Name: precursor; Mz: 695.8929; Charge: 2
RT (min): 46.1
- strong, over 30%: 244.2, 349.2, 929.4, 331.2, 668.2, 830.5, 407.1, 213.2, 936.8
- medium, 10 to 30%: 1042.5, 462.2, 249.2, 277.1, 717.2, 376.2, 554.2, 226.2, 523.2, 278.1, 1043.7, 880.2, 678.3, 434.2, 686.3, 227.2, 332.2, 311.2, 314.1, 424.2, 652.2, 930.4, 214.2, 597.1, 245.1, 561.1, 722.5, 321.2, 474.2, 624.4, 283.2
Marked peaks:
ion	m/z
y2+	244.2
y3+	407.1
y4+	554.2
y5+	717.2
y6+	830.5
y7+	929.4
y8+	1042.5
b3+	349.2
b4+	462.2
b5+	561.1
y2-H2O+	226.2
b3-H2O+	331.2
a3+	321.2
a4+	434.2
y7+ isotope	930.4
y8+ isotope	1043.7
Assignment: GKYIVLYFYPK
Chance of being right: 0.99
Formula: C72H103N13O15
Calculated monoisotopic mass: 1389.7697 Da
Error: +1.1 ppm
Organism: Bacillus subtilis
Order not shown by the fragments: G1-Y3, P10-K11

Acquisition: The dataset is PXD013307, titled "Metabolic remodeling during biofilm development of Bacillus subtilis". Sample from Bacillus subtilis subsp. subtilis NCIB 3610 = ATCC 6051 = DSM 10. Sample details: strain: NCIB 3610; material: pellicle biofilm cells; time: 32 h. Peptides were produced with trypsin as the protease. The method of fragmentation was HCD. Fragment masses are of low resolution, good to about 0.5 m/z.